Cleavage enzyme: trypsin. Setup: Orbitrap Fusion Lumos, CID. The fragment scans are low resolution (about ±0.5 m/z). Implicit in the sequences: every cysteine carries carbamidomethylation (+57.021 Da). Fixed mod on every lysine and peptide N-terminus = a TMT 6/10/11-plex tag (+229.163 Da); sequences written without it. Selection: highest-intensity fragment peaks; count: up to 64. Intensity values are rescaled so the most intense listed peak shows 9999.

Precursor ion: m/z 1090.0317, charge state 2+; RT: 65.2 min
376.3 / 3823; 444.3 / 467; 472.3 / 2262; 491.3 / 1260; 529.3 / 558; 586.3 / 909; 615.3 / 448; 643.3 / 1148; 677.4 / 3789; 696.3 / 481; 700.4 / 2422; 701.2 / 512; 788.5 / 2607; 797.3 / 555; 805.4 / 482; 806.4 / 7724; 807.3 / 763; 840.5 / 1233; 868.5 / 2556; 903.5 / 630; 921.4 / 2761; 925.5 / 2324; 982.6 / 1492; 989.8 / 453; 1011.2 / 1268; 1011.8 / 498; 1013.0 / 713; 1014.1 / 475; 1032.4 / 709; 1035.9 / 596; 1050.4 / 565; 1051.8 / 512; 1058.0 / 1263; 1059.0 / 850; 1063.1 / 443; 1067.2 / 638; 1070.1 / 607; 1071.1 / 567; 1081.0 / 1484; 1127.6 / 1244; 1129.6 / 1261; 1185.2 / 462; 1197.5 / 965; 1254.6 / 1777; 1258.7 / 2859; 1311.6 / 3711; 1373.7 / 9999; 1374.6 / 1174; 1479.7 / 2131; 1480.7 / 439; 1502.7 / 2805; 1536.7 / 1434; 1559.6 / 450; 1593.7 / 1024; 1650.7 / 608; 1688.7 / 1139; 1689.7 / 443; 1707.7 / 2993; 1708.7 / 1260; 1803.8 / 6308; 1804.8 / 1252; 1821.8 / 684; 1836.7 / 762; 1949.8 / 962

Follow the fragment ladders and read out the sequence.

Since the precursor at m/z 1090.0317 has charge 2+, its neutral mass is 2178.049 Da.

y series | from C-terminus | start H2O + H+ (19.018):
y1 376.3: +357.3 = K(+229.16)
y2 491.3: +115.0 = D
y? 677.4: +186.1 = perhaps W, or A + D, or E + G, or S + V (order unknown)
y? 806.4: +129.0 = E
y? 921.4: +115.0 = D
y? 1050.4: +129.0 = E
y? 1197.5: +147.1 = F
y? 1254.6: +57.1 = G
y? 1311.6: +57.0 = G
y? 1479.7: +168.1 = perhaps A + P (order unknown)
y? 1536.7: +57.0 = G
y? 1593.7: +57.0 = G
y? 1650.7: +57.0 = G
y? 1707.7: +57.0 = G
y? 1836.7: +129.0 = E
Spacing between the final y ion and MH+: 342.4 = L/I with the terminal +229.16

From a start of one proton (1.007), the b ions read from the N-terminal end:
b2 472.3: +471.3 = perhaps E + L/I, or N + Q, after taking off the terminal +229.16 (order unknown)
b3 529.3: +57.0 = G
b4 586.3: +57.0 = G
b5 643.3: +57.0 = G
b6 700.4: +57.1 = G
b8 868.5: +168.1 = perhaps A + P (order unknown)
b9 925.5: +57.0 = G
b10 982.6: +57.1 = G
b11 1129.6: +147.0 = F
b12 1258.7: +129.1 = E
b13 1373.7: +115.0 = D
b14 1502.7: +129.0 = E
b15 1559.6: +56.9 = G
b16 1688.7: +129.1 = E
b17 1803.8: +115.1 = D
From the end of the b ladder to the whole peptide (MH+, less water): 357.2 = K(+229.16)

Result: LEGGGG[168.1 Da]GGFEDEGEDK, incomplete where a mass is shown. Mass does not tell L from I, so L stands for either.

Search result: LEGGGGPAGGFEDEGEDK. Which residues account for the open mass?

- PA: calculated 168.090, observed 168.1
Its calculated mass is 2178.048 Da, and the precursor gives 2178.049.

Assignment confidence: high, 99%
Ions assigned: 376.3 y1; 491.3 y2; 677.4 y4; 806.4 y5; 921.4 y6; 1050.4 y7; 1197.5 y8; 1254.6 y9; 1311.6 y10; 1479.7 y12; 1536.7 y13; 1593.7 y14; 1650.7 y15; 1707.7 y16; 1836.7 y17; 472.3 b2; 529.3 b3; 586.3 b4; 643.3 b5; 700.4 b6; 868.5 b8; 925.5 b9; 982.6 b10; 1129.6 b11; 1258.7 b12; 1373.7 b13; 1502.7 b14; 1559.6 b15; 1688.7 b16; 1803.8 b17; 903.5 y6-H2O; 1032.4 y7-H2O; 444.3 a2; 615.3 a5; 840.5 a8; 788.5 y5-H2O or y14-H2O^2; 1081.0 precursor-H2O^2; 807.3 y5+i; 1374.6 b13+i; 1480.7 y12+i; 1708.7 y16+i; 1804.8 b17+i